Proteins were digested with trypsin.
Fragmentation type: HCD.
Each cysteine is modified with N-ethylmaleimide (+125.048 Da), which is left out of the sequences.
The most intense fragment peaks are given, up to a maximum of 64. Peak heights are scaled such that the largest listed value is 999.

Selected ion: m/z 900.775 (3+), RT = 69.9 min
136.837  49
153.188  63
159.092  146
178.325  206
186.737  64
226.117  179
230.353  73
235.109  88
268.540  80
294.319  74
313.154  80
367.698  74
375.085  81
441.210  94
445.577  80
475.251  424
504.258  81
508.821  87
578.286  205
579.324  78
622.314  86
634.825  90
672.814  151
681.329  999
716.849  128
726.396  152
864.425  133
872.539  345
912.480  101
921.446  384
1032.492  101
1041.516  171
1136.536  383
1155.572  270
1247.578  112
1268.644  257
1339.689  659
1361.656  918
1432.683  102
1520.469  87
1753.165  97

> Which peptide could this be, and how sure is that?
INHTLFWENLAPQSQGGGQFPSSGK
Estimated confidence: secure

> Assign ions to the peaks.
W immonium = 159.092, PQ internal = 226.117, PQS internal = 313.154, PQSQ internal = 441.210, y5 = 475.251, b9(2+) = 578.286, b5 = 579.324, y6 = 622.314, b10(2+) = 634.825, y14-NH3(2+) = 672.814, y14(2+) = 681.329, y15(2+) = 716.849, b6 = 726.396, y9 = 864.425, b7 = 912.480, y10 = 921.446, y11-NH3 = 1032.492, b8 = 1041.516, y12 = 1136.536, b9 = 1155.572, y13-NH3 = 1247.578, b10 = 1268.644, b11 = 1339.689, y14 = 1361.656, y15 = 1432.683

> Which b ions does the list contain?
b5, b6, b7, b8, b9, b10 and b11.

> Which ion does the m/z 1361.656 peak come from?
m/z 1361.656 is assigned as y14, that is, the last 14 residues (PQSQGGGQFPSSGK), charge 1+.